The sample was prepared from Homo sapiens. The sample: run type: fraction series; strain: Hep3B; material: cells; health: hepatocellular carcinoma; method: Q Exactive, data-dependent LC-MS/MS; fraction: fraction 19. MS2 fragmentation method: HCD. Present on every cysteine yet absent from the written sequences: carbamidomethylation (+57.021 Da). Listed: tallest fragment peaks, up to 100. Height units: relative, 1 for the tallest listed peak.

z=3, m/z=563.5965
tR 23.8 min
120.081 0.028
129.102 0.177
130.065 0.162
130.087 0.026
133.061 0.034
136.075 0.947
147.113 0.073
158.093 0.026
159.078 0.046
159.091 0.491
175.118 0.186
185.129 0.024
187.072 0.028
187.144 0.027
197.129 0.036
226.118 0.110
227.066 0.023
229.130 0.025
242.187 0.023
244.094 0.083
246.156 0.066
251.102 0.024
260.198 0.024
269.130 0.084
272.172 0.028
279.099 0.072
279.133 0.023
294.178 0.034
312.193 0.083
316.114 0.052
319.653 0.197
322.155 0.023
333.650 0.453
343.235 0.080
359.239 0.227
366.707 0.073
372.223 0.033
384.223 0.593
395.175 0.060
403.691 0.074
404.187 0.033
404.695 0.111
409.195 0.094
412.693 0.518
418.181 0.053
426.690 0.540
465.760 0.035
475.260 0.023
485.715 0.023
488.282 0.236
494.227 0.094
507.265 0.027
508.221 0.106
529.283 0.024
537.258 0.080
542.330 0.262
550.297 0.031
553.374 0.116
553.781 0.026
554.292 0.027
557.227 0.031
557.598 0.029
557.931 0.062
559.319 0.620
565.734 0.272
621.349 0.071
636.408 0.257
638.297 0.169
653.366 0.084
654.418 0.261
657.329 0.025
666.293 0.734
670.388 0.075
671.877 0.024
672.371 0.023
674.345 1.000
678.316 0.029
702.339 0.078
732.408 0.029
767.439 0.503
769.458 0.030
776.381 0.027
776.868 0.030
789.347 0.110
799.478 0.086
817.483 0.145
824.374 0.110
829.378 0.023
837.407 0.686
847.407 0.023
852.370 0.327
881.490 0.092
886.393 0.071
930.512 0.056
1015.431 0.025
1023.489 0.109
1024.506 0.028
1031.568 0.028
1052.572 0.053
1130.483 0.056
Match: HRDQEWYDAEIAR [0.99]
Chemical formula: C73H105N23O24; Calculated mass: 1687.7703 Da; Mass error: -1.5 ppm; Protein: Coiled-coil domain-containing protein 50 (CCDC50, Q8IVM0); Organism: Homo sapiens; Precursor neutral mass: 1687.768 Da; Residues the ladder does not order: H1-D3
Annotated peaks:
674.345,y6
136.075,Y immonium
666.293,b5
837.407,y7
559.319,y5
426.690,b6++
159.091,W immonium
333.650,b5++
852.370,b6
565.734,b8++
488.282,y4
359.239,y3
175.118,y1
638.297,a5
824.374,a6
1023.489,y8
508.221,b7++
409.195,b3
269.130,b4++
244.094,internal DQ
279.099,internal YD
246.156,y2
418.181,b6-NH3++
316.114,internal DAE
557.227,b8-NH3++
557.598,p-H2O+++
187.072,internal DA
158.093,y1-NH3
1015.431,b7
229.130,y2-NH3
185.129,internal IA
251.102,internal YD-CO